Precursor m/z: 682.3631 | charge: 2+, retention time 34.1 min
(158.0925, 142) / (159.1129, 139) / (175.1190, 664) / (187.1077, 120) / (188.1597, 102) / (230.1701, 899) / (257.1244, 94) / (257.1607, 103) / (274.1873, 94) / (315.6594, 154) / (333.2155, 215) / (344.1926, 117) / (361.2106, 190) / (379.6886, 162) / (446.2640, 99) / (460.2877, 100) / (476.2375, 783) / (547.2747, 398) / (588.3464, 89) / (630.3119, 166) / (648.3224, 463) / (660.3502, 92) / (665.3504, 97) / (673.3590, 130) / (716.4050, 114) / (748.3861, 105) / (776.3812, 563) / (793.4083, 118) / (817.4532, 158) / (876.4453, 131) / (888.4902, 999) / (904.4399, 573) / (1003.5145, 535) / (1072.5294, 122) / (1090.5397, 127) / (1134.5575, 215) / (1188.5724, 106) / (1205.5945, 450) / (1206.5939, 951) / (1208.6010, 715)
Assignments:
175.1190 → y1 +R
274.1873 → y2 +V
460.2877 → y4 +VS
588.3464 → y5 +Q
716.4050 → y6 +Q
817.4532 → y7 +T
888.4902 → y8 +A
361.2106 → b1 +[+229.1629]-M
476.2375 → b2 +D
547.2747 → b3 +A
648.3224 → b4 +T
776.3812 → b5 +Q
904.4399 → b6 +Q
1003.5145 → b7 +V
1090.5397 → b8 +S
158.0925 → y1-NH3
257.1607 → y2-NH3
344.1926 → y3-NH3
630.3119 → b4-H2O
1072.5294 → b8-H2O
333.2155 → a1
748.3861 → a5
876.4453 → a6
673.3590 → p-H2O(2+)
159.1129 → internal VS-CO
187.1077 → internal VS
257.1244 → internal QQ
230.1701 → intact tag
Best hit: [+229.1629]-MDATQQVSVR
Confidence in the match: very high, 99%
Alternatives: none in contention
Modified residues: a TMT 6/10/11-plex tag on the N-terminus; Precursor error: -0.9 ppm; Matched intensity: 72%; Bond coverage: 9 of 9; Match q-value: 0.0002; Observed mass: 1362.712 Da; Residues the ladder does not order: none

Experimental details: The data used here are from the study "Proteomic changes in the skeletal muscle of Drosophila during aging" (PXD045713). In terms of species, the sample is from Drosophila melanogaster. Recorded for this sample: run type: fraction series; strain: w1118; material: thorax (skeletal muscle), male; mixed conditions: age 1 week and 8 weeks; fraction: 12. Digested with trypsin. MS2 spectra: HCD, acquired on Orbitrap Fusion.